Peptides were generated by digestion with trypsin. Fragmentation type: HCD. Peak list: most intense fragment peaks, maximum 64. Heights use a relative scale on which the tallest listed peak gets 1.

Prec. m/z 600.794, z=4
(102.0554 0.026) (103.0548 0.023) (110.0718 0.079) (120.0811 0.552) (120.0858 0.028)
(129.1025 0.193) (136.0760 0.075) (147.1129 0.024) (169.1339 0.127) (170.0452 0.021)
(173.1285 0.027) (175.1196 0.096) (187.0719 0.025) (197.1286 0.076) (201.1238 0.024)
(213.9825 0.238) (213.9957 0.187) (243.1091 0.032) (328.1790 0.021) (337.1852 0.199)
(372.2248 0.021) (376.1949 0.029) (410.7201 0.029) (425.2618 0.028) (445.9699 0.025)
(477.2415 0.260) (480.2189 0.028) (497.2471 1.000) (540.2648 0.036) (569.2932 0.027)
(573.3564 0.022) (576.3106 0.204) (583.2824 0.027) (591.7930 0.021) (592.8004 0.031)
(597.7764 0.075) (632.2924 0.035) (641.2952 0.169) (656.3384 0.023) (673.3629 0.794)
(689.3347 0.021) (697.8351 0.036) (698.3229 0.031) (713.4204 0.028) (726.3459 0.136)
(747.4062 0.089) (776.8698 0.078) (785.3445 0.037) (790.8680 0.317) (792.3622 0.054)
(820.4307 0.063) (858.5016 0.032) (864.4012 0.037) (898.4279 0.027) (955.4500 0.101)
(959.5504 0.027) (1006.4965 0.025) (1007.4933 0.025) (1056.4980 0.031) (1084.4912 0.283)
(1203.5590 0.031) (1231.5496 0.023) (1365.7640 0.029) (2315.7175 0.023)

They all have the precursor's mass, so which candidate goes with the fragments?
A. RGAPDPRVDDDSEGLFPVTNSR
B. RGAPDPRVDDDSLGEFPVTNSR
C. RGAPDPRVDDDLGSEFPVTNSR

Candidate B.

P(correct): 0.99
Identified fragments: 175.1196 is y1 | 376.1949 is y3 | 477.2415 is y4 | 576.3106 is y5 | 673.3629 is y6 | 337.1852 is y6++ | 820.4307 is y7 | 410.7201 is y7++ | 1006.4965 is y9 | 497.2471 is b5 | 540.2648 is b10++ | 597.7764 is b11++ | 641.2952 is b12++ | 697.8351 is b13++ | 726.3459 is b14++ | 790.8680 is b15++ | 864.4012 is b16++ | 656.3384 is y6-NH3 | 328.1790 is y6-H2O++ | 480.2189 is b5-NH3 | 632.2924 is b12-H2O++ | 169.1339 is internal-PV-CO | 173.1285 is internal-SL-CO | 187.0719 is internal-GE | 197.1286 is internal-PV | 201.1238 is internal-SL | 583.2824 is internal-PRVDD | 102.0554 is immonium E | 120.0811 is immonium F | 1007.4933 is y9 13C